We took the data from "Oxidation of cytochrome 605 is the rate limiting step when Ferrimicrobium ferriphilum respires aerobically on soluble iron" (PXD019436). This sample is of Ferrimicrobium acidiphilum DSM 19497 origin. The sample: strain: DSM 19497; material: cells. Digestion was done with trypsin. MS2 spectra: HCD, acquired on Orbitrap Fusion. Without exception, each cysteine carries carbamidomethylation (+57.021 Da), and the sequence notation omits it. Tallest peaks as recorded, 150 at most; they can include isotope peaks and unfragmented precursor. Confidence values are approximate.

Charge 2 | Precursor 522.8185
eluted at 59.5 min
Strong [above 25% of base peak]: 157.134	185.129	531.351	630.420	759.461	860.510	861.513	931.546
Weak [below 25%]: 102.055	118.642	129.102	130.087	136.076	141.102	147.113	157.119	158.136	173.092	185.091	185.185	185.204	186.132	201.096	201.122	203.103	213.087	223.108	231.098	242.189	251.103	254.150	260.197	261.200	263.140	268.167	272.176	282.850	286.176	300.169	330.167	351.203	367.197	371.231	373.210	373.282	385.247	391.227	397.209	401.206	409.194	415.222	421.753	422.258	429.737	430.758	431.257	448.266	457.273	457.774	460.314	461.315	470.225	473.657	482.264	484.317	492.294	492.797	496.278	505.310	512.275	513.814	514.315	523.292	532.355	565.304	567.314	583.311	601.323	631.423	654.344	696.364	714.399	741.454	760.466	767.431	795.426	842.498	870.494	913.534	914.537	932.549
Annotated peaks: 147.113: y1+; 260.197: y2+; 373.282: y3+; 460.314: y4+; 531.351: y5+; 630.420: y6+; 759.461: y7+; 860.510: y8+; 430.758: y8++; 931.546: y9+; 185.129: b2+; 286.176: b3+; 415.222: b4+; 129.102: y1-H2O+; 130.087: y1-NH3+; 242.189: y2-H2O+; 741.454: y7-H2O+; 371.231: y7-H2O++; 842.498: y8-H2O+; 421.753: y8-H2O++; 913.534: y9-H2O+; 457.273: y9-H2O++; 268.167: b3-H2O+; 397.209: b4-H2O+; 496.278: b5-H2O+; 567.314: b6-H2O+; 654.344: b7-H2O+; 767.431: b8-H2O+; 157.134: a2+; 513.814: p-H2O++; 173.092: int(AT); 201.122: int(SL); 203.103: int(TE-CO); 213.087: int(TE-H2O); 231.098: int(TE); 330.167: int(TEV); 385.247: int(ASLL); 401.206: int(ATEV); 102.055: imm. E; 158.136: a2+ isotope; 186.132: b2+ isotope; 261.200: y2+ isotope; 422.258: y8-H2O++ isotope; 431.257: y8++ isotope; 457.774: y9-H2O++ isotope; 461.315: y4+ isotope; 514.315: p-H2O++ isotope; 532.355: y5+ isotope; 631.423: y6+ isotope; 760.466: y7+ isotope; 861.513: y8+ isotope; 914.537: y9-H2O+ isotope; 932.549: y9+ isotope
Best hit: LATEVASLLK [0.99]
Modified residues: none
Calculated mass: 1043.6227 Da
Mass error: -0.2 ppm
Share of listed intensity explained: 84%
Bond coverage: 9 of 9
Source protein: Large ribosomal subunit protein uL13 (rplM, A0A0D8FX70)
Position in protein: 28-37
Organism: Ferrimicrobium acidiphilum
Observed mass: 1043.622 Da
Order not fixed by the main ion series: none